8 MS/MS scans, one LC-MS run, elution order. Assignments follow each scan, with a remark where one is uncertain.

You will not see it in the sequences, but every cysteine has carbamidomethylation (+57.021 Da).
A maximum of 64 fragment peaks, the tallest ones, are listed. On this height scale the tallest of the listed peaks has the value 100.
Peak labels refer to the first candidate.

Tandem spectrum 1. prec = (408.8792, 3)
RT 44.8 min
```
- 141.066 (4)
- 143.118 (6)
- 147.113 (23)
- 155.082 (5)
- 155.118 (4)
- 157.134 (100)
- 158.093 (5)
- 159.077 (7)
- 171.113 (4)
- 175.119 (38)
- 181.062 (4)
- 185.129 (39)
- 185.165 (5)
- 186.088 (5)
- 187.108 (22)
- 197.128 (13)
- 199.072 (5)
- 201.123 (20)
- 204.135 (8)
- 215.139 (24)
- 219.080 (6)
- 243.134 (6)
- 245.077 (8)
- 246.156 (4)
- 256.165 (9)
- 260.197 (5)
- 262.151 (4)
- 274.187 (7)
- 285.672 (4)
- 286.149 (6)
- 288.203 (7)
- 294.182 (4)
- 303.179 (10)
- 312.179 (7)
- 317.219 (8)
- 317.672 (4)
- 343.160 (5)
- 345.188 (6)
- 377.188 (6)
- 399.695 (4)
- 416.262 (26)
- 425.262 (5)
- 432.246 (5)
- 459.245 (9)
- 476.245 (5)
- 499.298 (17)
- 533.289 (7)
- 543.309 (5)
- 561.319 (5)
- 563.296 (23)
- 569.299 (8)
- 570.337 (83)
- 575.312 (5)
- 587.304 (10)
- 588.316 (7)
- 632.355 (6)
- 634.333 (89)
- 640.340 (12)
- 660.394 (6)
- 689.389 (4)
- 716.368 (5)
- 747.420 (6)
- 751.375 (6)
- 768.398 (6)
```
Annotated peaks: y1 = 147.113 | y2-NH3 = 187.108 | y2 = 204.135 | a2 = 215.139 | b2 = 243.134 | y3 = 317.219 | y4 = 432.246 | y5 = 569.299 | y6 = 640.340 | y7-NH3 = 751.375 | y7 = 768.398
Likeliest peptide: LEDVQAHDLGK
Estimated probability: 99%

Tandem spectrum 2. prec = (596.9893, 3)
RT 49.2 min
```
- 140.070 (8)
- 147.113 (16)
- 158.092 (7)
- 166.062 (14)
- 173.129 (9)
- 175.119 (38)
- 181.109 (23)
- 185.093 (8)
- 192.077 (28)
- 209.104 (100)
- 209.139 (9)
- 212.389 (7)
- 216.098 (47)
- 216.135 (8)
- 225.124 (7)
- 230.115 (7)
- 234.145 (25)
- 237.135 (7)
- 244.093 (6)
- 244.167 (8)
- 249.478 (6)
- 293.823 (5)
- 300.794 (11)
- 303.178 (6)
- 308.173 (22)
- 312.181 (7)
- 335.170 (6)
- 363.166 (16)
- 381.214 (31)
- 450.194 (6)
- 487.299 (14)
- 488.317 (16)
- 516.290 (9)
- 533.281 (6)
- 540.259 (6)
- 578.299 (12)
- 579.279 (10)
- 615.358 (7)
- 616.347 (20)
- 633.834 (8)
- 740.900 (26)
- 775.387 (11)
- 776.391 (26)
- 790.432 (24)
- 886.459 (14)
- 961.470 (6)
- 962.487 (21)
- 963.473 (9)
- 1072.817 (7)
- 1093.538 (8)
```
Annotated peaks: y1-NH3 = 158.092 | y1 = 175.119 | a2 = 181.109 | b2 = 209.104 | b3 = 308.173 | y4 = 488.317 | y11^2 = 633.834 | y13^2 = 740.900 | y14^2 = 790.432 | y8 = 886.459
Likeliest peptide: AHVTLHSRPEGDVTLR as its M+1 isotope
Estimated probability: 90%

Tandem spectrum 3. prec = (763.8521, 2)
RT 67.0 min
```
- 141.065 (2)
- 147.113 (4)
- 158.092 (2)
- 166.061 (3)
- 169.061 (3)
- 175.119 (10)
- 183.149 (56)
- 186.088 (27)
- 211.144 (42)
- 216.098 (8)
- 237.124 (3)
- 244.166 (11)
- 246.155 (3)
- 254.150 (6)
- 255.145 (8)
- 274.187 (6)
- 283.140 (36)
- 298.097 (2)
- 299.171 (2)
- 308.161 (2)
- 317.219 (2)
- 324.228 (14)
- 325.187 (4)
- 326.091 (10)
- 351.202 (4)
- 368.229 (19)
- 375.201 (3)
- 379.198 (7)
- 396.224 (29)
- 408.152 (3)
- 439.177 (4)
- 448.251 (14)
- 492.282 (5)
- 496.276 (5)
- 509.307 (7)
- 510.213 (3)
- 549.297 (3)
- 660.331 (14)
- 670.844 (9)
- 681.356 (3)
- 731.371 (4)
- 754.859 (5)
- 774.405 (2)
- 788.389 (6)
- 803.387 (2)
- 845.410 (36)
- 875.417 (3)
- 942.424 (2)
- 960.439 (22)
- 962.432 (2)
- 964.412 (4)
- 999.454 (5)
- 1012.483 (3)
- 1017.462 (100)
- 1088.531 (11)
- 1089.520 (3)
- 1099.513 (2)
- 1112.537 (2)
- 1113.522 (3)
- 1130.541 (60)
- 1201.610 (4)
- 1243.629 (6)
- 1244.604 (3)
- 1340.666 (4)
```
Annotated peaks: y1-NH3 = 158.092 | b1 = 166.061 | y1 = 175.119 | y2 = 274.187 | a2 = 298.097 | b2 = 326.091 | y7-NH3^2 = 379.198 | b3 = 439.177 | b4 = 510.213 | precursor-H2O^2 = 754.859 | y7 = 774.405 | y11 = 1088.531 | y12 = 1201.610
Likeliest peptide: (+27.99)-HCLAGGEALNSDVR
Estimated probability: 30%

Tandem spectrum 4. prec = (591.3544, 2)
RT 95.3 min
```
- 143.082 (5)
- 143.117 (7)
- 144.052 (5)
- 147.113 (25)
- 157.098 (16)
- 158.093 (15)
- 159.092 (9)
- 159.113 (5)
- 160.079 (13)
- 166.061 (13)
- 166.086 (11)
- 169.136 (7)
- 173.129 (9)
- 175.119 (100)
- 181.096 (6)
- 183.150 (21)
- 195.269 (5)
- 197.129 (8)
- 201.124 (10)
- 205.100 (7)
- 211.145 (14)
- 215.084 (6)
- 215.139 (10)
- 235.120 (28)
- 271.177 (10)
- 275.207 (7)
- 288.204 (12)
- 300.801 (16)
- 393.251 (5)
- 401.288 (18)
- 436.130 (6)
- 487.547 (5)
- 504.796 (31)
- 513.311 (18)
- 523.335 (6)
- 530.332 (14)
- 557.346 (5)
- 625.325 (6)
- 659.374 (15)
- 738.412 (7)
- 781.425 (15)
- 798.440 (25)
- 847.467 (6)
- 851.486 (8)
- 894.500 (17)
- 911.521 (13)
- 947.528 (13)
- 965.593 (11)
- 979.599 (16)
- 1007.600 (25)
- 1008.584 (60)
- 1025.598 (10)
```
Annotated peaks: b2 = 157.098 | y1-NH3 = 158.093 | internal VP-CO = 169.136 | y1 = 175.119 | internal PI-CO = 183.150 | internal VP = 197.129 | internal PI = 211.145 | y2-NH3 = 271.177 | y2 = 288.204 | y3 = 401.288 | y8-NH3^2 = 504.796 | y8^2 = 513.311 | b5 = 523.335 | y4 = 530.332 | y5 = 659.374 | internal PIREEL = 738.412 | b7 = 781.425 | y6-NH3 = 798.440 | b8 = 894.500 | a9 = 979.599 | b9 = 1007.600 | y8-NH3 = 1008.584
Likeliest peptide: GVPIREELLR
Estimated probability: 99%

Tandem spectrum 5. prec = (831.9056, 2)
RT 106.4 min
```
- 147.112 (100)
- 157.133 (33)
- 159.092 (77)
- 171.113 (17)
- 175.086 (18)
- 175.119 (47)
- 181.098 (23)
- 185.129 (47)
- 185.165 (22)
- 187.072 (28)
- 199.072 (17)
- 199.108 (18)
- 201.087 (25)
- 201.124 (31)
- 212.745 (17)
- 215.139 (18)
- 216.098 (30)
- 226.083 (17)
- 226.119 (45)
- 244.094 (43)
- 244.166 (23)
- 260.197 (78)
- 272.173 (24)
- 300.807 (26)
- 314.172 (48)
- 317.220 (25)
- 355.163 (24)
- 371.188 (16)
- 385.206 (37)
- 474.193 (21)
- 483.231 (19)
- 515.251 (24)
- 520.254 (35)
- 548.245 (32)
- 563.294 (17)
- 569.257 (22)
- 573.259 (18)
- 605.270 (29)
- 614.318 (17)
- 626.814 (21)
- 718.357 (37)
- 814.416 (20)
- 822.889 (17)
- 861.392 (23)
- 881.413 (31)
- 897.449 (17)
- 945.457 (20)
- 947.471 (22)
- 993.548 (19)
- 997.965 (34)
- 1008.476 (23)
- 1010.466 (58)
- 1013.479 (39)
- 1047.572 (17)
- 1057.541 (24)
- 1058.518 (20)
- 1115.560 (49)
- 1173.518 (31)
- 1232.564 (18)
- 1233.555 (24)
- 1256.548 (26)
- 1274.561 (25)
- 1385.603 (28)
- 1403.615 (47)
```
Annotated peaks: y1 = 147.112 | y2 = 260.197 | a5 = 520.254 | b5 = 548.245 | internal LYEY = 569.257 | b6 = 605.270 | y10^2 = 626.814 | b7 = 718.357 | precursor-H2O^2 = 822.889 | b8 = 881.413 | y7 = 945.457 | b9 = 1010.466 | y9 = 1115.560 | b10 = 1173.518 | b11-H2O = 1256.548 | b11 = 1274.561 | b12-H2O = 1385.603 | b12 = 1403.615
Likeliest peptide: (-18.01)-ELGEHGLYEYTELK
Estimated probability: 50%

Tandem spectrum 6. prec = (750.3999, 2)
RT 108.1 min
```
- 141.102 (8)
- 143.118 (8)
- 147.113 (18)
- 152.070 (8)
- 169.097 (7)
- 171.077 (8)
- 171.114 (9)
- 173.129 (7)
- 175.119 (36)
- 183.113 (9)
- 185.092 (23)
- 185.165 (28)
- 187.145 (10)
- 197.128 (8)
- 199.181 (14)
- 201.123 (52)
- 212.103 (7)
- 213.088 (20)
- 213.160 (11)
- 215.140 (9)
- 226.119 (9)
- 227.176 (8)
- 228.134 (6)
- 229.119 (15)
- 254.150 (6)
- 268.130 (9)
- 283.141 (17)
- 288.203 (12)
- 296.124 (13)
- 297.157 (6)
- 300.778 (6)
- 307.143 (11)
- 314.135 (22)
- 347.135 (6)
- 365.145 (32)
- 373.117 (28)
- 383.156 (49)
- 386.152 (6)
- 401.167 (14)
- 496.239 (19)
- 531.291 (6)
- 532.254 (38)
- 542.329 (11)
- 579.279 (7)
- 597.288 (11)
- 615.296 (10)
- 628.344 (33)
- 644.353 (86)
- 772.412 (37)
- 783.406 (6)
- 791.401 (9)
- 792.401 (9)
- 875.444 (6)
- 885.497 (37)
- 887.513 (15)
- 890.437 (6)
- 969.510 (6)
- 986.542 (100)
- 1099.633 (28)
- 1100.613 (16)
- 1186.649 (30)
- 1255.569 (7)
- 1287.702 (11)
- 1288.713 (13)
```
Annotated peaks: internal SI-CO = 173.129 | y1 = 175.119 | internal SI-H2O = 183.113 | a2 = 185.092 | internal IT-CO = 187.145 | internal IT-H2O = 197.128 | internal SI = 201.123 | b2 = 213.088 | internal IT = 215.140 | internal QP = 226.119 | y2 = 288.203 | b3-H2O = 296.124 | b3 = 314.135 | b4-H2O = 383.156 | b4 = 401.167 | b5-H2O = 496.239 | b6-H2O = 597.288 | b6 = 615.296 | y5 = 644.353 | y6 = 772.412 | y7 = 885.497 | y8-NH3 = 969.510 | y8 = 986.542 | y9 = 1099.633 | y10 = 1186.649 | y11 = 1287.702 | y11+i = 1288.713
Likeliest peptide: DPTSITLQPMQIR
Estimated probability: 99%

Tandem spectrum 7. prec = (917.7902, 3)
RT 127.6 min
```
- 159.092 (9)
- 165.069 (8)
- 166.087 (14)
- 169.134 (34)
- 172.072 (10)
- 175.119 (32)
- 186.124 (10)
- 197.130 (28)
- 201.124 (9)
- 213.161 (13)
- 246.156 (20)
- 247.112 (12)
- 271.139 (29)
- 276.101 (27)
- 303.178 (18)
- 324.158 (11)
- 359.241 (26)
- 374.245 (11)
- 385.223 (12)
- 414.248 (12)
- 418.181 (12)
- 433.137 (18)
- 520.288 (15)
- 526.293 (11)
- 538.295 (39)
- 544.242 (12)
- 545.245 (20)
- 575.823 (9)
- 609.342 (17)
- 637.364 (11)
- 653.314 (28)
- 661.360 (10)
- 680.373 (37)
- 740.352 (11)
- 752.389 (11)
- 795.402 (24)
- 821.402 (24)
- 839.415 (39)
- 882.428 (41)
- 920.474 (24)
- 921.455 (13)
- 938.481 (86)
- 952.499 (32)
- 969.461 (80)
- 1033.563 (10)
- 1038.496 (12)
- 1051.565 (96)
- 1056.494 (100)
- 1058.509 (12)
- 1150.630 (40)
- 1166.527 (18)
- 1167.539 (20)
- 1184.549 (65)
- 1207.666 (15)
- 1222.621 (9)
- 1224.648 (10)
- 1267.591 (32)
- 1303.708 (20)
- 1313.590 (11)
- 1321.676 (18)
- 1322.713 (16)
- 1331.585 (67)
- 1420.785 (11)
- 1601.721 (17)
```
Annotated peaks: a2 = 169.134 | internal GN = 172.072 | y1 = 175.119 | b2 = 197.130 | internal VI = 213.161 | y2 = 246.156 | internal VGN = 271.139 | internal PPE = 324.158 | y3 = 359.241 | b6 = 637.364 | internal PPETID = 653.314 | b7 = 752.389 | b8-H2O = 821.402 | b8 = 839.415 | b9-H2O = 920.474 | b9 = 938.481 | b10-H2O = 1033.563 | b10 = 1051.565 | b11 = 1150.630 | b12 = 1207.666 | b13-H2O = 1303.708 | y12-H2O = 1313.590 | b13 = 1321.676 | y12 = 1331.585 | b14 = 1420.785 | y15 = 1601.721
Likeliest peptide: VPPETIDSVIVGNVM(+31.99)QSSSDAAYLAR
Estimated probability: 75%
Close rivals: PVPETIDSVIVGNVM(+31.99)QSSSDAAYLAR, 5%

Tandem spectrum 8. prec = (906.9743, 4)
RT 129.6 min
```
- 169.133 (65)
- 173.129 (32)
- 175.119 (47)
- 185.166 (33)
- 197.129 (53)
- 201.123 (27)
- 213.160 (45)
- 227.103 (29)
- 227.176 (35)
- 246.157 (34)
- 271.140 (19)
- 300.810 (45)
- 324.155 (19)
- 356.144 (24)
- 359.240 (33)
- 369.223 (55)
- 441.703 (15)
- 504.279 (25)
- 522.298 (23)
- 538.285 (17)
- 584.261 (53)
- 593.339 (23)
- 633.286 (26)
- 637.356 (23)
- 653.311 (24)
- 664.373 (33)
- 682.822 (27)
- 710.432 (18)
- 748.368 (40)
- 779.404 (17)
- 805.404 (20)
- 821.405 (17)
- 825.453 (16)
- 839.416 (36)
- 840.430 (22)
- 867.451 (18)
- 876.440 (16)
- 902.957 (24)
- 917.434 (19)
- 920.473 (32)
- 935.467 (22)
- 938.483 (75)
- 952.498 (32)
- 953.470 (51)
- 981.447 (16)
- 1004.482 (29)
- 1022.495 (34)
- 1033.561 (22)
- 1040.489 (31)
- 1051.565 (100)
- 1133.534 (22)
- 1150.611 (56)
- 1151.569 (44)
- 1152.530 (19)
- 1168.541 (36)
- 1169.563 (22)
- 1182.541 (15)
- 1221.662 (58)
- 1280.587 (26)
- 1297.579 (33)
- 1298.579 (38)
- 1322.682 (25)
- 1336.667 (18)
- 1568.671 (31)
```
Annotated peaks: y1 = 175.119 | y3 = 369.223 | b9^2 = 441.703 | b14-H2O^2 = 633.286 | b15-H2O^2 = 682.822 | y6 = 710.432 | b16^2 = 748.368 | y7 = 825.453 | y16^2 = 902.957 | b10 = 981.447 | y11 = 1221.662 | y12 = 1336.667
Likeliest peptide: HYASHTGGAVGASSVLLVLPEELDPEAVN(+0.98)NKVPPR
Estimated probability: 85%

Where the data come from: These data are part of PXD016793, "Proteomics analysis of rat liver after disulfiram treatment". Sampled organism(s): Rattus norvegicus. The sample: strain: Sprague-Dawley; material: liver; treatment: none (standard diet alone); dose: 0 mg/kg body weight; medium: standard diet; time: 12 weeks. The proteins had been digested by trypsin. Acquisition: HCD on Q Exactive.